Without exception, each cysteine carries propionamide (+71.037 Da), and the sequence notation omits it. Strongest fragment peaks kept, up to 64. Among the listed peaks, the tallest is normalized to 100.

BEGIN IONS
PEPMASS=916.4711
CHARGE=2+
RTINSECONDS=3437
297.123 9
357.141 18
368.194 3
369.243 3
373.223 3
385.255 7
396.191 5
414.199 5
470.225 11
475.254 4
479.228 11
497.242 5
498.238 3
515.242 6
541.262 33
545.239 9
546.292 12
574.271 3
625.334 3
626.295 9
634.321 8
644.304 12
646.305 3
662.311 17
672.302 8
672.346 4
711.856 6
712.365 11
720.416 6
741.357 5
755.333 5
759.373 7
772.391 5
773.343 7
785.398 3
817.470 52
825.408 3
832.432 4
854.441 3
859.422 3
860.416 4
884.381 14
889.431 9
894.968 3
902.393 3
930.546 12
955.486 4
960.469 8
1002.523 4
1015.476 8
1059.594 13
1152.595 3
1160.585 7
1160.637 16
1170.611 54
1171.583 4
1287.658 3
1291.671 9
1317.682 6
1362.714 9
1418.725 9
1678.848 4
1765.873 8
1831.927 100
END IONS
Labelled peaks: 1831.93 parent, 1170.61 y12, 662.31 b6, 546.29 y5, 644.30 b6-H2O, 889.43 y9, 1418.73 y14, 297.12 b3-H2O, 634.32 a6, 759.37 b7, 1317.68 y13, 515.24 b5, 497.24 b5-H2O, 414.20 b4, 396.19 b4-H2O, 741.36 b7-H2O, 832.43 y8, 1002.52 y10, 475.25 y4, 1152.60 y12-H2O
Leading candidate: EQGVTFPAIGSQAAEQAK
Probability: 0.99
Mods: none; Molecular formula: C79H126N22O28; Theoretical neutral mass: 1830.9112 Da; Precursor mass error: +9.0 ppm; Matched intensity: 44%; Bond coverage: 9 of 17; Protein match: Signal transducing adapter molecule 1 (STAM, Q92783); Protein positions: 137-154; Species: Homo sapiens; Measured neutral mass: 1830.928 Da

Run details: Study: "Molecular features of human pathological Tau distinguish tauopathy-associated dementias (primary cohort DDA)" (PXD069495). Sample from Homo sapiens. Recorded for this sample: material: cerebral cortex; clinical group: Alzheimer disease; extract: sarkosyl-insoluble fraction. The enzyme used for digestion was trypsin. Analysis was carried out on timsTOF Pro.